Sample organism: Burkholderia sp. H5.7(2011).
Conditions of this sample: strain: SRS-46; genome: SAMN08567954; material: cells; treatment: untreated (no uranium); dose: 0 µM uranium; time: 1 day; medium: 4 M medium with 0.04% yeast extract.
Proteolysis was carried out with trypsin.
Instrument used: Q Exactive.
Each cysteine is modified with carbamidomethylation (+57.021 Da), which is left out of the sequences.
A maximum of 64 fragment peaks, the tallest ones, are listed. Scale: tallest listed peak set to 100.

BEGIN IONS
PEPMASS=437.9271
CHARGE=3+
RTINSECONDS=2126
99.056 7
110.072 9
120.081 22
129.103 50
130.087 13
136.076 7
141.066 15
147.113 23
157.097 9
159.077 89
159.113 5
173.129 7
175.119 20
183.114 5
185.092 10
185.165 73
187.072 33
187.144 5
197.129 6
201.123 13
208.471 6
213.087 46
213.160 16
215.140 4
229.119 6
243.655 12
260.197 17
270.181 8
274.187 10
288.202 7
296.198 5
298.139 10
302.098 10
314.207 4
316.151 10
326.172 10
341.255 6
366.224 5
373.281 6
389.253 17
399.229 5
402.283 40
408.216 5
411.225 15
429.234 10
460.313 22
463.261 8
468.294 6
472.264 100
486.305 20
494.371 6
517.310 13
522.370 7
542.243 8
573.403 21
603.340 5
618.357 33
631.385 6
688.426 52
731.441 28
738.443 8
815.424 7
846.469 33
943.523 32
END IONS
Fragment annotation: 472.264 = y8^2+; 185.165 = a2; 129.103 = y1-H2O; 402.283 = y3; 618.357 = y5; 846.469 = y7; 943.523 = y8; 731.441 = y6; 147.113 = y1; 213.160 = b2; 130.087 = y1-NH3; 517.310 = y4; 326.172 = int PDI; 429.234 = int ITDV; 298.139 = int TDV-H2O; 316.151 = int TDV; 542.243 = int PDITD; 463.261 = y8-H2O^2+; 270.181 = b3; 366.224 = y6^2+
Assignment: LVGVPDITDVRK, 99%
PTMs: none; Calculated mass: 1310.7558 Da; Precursor error: +2.8 ppm; Explained intensity: 46%; Bonds covered: 9 of 11; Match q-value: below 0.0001; Measured neutral mass: 1310.759 Da